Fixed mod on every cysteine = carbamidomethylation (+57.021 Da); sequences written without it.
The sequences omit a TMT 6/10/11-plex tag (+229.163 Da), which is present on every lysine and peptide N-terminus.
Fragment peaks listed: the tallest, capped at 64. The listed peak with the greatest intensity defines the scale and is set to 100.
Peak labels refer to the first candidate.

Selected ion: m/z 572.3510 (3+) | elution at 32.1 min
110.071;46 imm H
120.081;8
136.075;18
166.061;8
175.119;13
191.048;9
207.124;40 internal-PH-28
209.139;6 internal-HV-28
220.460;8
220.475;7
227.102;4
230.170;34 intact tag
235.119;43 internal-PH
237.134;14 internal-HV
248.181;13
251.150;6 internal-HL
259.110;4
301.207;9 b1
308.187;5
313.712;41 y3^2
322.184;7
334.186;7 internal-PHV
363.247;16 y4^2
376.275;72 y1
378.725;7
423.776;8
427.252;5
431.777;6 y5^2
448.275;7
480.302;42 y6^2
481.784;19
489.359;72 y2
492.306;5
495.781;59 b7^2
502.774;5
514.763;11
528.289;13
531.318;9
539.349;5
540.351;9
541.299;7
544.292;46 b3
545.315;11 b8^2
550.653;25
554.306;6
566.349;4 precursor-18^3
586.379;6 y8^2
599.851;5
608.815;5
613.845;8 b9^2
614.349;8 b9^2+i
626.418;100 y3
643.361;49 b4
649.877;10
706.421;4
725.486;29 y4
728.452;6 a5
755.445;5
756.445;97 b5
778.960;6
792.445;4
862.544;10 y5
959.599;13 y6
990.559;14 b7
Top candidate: AQDVLPHVHLK (0.99)
Mods: only the fixed ones
Elemental formula: C73[13C]8H133N19[15N]2O19
Mass error: +0.9 ppm
Share of listed intensity explained: 76%
Observed mass: 1714.031 Da
Order taken from the database: Q2-D3

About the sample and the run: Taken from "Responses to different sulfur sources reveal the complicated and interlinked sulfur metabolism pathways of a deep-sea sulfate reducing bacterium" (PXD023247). Sampled organism(s): Oceanidesulfovibrio marinus. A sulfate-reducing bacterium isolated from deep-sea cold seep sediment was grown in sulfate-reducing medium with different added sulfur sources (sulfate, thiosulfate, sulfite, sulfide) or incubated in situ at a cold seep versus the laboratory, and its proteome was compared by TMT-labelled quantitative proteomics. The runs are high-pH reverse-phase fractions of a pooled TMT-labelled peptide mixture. Recorded for this sample: run type: fraction series; strain: CS1; material: cells. Protein digestion was performed with trypsin. Recorded with HCD fragmentation (instrument: Q Exactive Plus).